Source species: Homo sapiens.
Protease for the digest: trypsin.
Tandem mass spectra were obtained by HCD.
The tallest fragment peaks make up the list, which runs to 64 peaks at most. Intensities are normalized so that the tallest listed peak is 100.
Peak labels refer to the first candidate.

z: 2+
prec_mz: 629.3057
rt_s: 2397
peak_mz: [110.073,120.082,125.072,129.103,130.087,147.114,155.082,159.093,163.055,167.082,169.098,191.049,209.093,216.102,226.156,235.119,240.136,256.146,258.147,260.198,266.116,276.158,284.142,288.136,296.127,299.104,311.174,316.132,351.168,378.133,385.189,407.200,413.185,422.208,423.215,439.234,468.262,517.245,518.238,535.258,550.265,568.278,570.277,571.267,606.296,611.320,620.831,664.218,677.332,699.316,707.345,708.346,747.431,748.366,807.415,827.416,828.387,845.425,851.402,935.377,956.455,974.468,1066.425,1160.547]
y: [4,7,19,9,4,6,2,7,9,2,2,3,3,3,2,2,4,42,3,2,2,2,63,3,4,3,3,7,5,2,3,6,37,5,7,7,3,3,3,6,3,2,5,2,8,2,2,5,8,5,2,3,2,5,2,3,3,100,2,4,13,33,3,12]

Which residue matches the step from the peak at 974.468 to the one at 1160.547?
Difference 186.079, in line with tryptophan (W) (residue mass 186.079).

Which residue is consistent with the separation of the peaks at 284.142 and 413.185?
That is a gap of 129.043, so it matches glutamate (E) (residue mass 129.043).

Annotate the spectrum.
y1-H2O = 129.103; y1-NH3 = 130.087; y1 = 147.114; W immonium = 159.093; int. PA = 169.098; int. PAA = 240.136; a2 = 256.146; y2-H2O = 258.147; y2 = 276.158; b2 = 284.142; int. WE-CO = 288.136; int. PAAA = 311.174; int. WE = 316.132; a3 = 385.189; y3 = 407.200; b3 = 413.185; y8^2 = 423.215; int. PAAAQ = 439.234; y4-H2O = 517.245; y4 = 535.258; int. PAAAQM = 570.277; y5 = 606.296; y6 = 677.332; y7 = 748.366; y8-H2O = 827.416; y8 = 845.425; b8 = 851.402; y9-H2O = 956.455; y9 = 974.468; y10 = 1160.547

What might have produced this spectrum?
1) PWEPAAAQMEK - 99%

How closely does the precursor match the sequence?
The m/z should be 629.3003 in theory, so the error is +8.7 ppm.